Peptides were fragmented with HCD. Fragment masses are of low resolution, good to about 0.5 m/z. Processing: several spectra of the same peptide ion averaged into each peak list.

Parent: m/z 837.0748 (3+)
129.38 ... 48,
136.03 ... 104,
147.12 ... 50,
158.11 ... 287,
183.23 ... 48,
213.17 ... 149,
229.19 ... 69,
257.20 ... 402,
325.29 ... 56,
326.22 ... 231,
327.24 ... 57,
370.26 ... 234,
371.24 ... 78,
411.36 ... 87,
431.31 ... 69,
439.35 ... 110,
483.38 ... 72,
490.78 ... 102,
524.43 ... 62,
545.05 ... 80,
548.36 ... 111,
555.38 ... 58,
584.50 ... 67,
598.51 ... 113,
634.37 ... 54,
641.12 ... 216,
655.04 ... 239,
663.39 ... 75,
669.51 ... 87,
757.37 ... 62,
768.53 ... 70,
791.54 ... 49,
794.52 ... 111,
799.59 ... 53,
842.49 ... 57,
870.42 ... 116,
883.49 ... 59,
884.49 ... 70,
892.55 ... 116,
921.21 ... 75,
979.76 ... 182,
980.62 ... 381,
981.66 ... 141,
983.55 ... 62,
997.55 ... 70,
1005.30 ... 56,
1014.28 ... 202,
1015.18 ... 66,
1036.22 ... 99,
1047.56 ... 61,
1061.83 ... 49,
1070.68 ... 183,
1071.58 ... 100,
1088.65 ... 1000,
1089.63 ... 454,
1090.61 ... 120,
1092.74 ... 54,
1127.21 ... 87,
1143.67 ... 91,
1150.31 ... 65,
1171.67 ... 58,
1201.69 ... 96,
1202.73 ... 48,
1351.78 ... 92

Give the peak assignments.
548.36  y5+
663.39  y6+ +D
791.54  y7+ +Q
892.55  y8+ +T
1088.65  y10+ +PV
545.05  y10++
1201.69  y11+ +I
979.76  y18++
1036.22  y19++ +L
1092.74  y20++ +L
1150.31  y21++ +D
326.22  b3+ +LPD
439.35  b4+ +L
1171.67  b11+
655.04  b12++ +H
1070.68  y10-H2O+
983.55  b9-NH3+
183.23  a2+
411.36  a4+
524.43  a5+
1143.67  a11+
1089.63  y10+ 13C
1202.73  y11+ 13C

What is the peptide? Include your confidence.
LPDLLSC[Carbamidomethyl]SNNGHIPVTQDQSGTR [99%]